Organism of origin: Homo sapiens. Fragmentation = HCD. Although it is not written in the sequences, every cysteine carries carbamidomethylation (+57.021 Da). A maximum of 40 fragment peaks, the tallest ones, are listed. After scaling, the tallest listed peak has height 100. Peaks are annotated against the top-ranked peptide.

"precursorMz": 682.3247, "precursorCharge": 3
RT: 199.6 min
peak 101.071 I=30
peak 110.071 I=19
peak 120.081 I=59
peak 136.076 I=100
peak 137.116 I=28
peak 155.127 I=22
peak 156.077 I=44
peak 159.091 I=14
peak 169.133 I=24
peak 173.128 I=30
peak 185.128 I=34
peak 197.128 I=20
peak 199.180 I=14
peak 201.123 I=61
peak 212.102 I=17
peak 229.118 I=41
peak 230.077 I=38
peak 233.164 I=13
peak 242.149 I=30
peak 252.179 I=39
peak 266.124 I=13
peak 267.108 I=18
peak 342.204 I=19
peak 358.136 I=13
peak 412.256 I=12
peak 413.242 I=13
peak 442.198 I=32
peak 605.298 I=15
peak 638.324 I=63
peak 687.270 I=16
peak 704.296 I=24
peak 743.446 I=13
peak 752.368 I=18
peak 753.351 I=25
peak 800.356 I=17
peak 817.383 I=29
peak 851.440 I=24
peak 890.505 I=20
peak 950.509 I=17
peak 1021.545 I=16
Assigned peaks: 156.077 (y1+ +H) | 638.324 (y6+) | 753.351 (y7+ +D) | 230.077 (b2+ +NN[Deamidated]) | 358.136 (b3+ +Q) | 704.296 (b6+ +FQA) | 817.383 (b7+ +L) | 266.124 (y2-H2O+) | 267.108 (y2-NH3+) | 687.270 (b6-NH3+) | 800.356 (b7-NH3+) | 169.133 (int(PV-CO)) | 185.128 (int(AL)) | 197.128 (int(PV)) | 242.149 (int(LQ)) | 101.071 (Q immonium) | 110.071 (H immonium) | 120.081 (F immonium) | 136.076 (Y immonium)
Suggested sequence: NN[Deamidated]QFQALLQYADPVSAQH (prob. 65%); alternatively N[Deamidated]NQFQALLQYADPVSAQH (prob. 20%)
Species: Homo sapiens
Measured neutral mass: 2043.952 Da